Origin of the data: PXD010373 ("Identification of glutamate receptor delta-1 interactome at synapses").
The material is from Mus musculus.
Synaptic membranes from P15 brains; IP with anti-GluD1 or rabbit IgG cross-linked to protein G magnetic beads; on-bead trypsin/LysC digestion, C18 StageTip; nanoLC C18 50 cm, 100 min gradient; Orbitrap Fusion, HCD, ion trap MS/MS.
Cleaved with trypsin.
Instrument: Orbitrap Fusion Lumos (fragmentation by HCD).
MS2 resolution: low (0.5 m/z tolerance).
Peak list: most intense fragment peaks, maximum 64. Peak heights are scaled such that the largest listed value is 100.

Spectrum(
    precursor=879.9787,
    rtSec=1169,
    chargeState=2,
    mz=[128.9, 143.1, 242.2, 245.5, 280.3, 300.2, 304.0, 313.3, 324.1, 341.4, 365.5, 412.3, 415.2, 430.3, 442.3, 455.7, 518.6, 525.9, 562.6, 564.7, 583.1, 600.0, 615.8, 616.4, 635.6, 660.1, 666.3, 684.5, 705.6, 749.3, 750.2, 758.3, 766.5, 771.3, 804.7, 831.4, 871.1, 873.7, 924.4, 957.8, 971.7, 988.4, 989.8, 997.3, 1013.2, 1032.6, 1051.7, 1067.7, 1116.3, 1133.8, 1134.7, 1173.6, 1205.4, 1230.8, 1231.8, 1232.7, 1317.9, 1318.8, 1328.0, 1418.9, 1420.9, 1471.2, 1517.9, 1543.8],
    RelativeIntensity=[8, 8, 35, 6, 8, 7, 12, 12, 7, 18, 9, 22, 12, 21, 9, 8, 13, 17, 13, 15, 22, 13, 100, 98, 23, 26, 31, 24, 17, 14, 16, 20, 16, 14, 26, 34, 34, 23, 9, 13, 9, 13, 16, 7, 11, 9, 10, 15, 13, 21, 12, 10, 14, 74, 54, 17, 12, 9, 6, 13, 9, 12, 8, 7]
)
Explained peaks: y2 at 304.0, y5 at 666.3, y10 at 1133.8, y11 at 1230.8, y11^2+ at 615.8, y12 at 1317.9, y13 at 1418.9, y14 at 1517.9, b2 at 143.1, b3 at 242.2, b4 at 341.4, b5 at 442.3, b14 at 1328.0, y3-NH3 at 415.2, b8-H2O at 705.6, a4 at 313.3, prec-H2O^2+ at 871.1, y10 isotope at 1134.7, y11 isotope at 1231.8, y12 isotope at 1318.8
Peptide call: AAVVTSPPPTTAPHKER - 99%
Modifications: none
Chemical formula: C77H127N23O24
Theoretical neutral mass: 1757.9424 Da
Error: +0.2 ppm
Cleavages seen: 9 of 16
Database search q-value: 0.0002
Taxon: Mus musculus
Residues the ladder does not order: P8-A12, P13-H14, E16-R17